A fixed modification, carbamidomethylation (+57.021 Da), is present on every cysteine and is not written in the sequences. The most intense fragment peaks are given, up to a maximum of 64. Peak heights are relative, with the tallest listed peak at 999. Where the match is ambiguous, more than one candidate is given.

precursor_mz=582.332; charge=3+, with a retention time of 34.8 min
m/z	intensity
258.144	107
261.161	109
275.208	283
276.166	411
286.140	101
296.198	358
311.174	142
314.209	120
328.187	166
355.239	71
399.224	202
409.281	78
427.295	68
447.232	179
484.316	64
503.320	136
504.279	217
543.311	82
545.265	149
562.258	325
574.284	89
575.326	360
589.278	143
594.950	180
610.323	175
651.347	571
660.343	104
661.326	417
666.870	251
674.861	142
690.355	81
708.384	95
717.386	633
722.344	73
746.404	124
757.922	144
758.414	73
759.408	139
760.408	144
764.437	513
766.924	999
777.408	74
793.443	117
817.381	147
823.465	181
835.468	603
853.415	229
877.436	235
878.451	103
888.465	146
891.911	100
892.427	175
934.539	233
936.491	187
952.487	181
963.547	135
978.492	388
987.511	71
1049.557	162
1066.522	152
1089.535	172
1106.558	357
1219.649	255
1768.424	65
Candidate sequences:
1. VLVTLLQTMQDLDKK	99%
Monoisotopic mass: 1743.9805 Da
Share of listed intensity explained: 39%
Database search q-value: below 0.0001
Protein's organism: Myxococcus xanthus
Precursor neutral mass: 1743.974 Da
Fragment assignments:
766.924 y13++
717.386 y12++
978.492 y8
296.198 internal LVT-H2O
1106.558 y9
275.208 y2
1219.649 y10
666.870 y11++
877.436 y7
823.465 y14++
610.323 y10++
1089.535 y9-NH3
545.265 y9-NH3++
757.922 y13-H2O++
503.320 y4
746.404 y6
314.209 internal LVT
708.384 y12-H2O++
758.414 y13-NH3++
427.295 internal LVTL
Probably co-isolated: FDVQVAVVGAVVDASNR, 3+, precursor 582.64. Ions: y4 447.232, y5 562.258, y6 661.326, b7 759.408

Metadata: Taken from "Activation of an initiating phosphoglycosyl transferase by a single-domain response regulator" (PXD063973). In terms of species, the sample is from Myxococcus xanthus DK 1622. Conditions of this sample: strain: DK1622 background; material: cells. Peptides were produced with trypsin as the protease. Precursors were fragmented using HCD; instrument: Orbitrap Exploris 480.